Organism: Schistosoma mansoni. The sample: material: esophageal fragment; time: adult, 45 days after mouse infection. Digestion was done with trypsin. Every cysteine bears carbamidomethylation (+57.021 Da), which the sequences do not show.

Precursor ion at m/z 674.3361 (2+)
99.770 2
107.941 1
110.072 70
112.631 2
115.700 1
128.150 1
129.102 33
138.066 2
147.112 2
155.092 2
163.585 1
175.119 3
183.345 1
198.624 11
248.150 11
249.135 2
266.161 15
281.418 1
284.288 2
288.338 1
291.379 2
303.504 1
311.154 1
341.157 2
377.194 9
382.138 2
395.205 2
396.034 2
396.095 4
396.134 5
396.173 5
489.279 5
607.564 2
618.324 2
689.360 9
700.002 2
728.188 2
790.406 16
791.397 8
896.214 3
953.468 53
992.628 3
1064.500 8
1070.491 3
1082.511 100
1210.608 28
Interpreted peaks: y1 +R at 175.119, y4 +INS at 489.279, y5 +E at 618.324, y6 +A at 689.360, y7 +T at 790.406, y8 +Y at 953.468, y9 +E at 1082.511, y10 +K at 1210.608, b2 +HK at 266.161, b3 +E at 395.205, y9-H2O at 1064.500, b2-H2O at 248.150, b2-NH3 at 249.135, b3-H2O at 377.194, Imm-H at 110.072
Suggested sequence: HKEYTAEINSR
Certainty: 99%
Alternative assignments: n/a
PTMs: none | Elemental formula: C57H90N18O20 | Calculated monoisotopic mass: 1346.6579 Da | Error: -0.2 ppm | Bonds covered: 8 of 10 | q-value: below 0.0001 | Protein match: Spectrin alpha chain (A0A5K4F8H0) | Residues: 405-415 | Precursor neutral mass: 1346.658 Da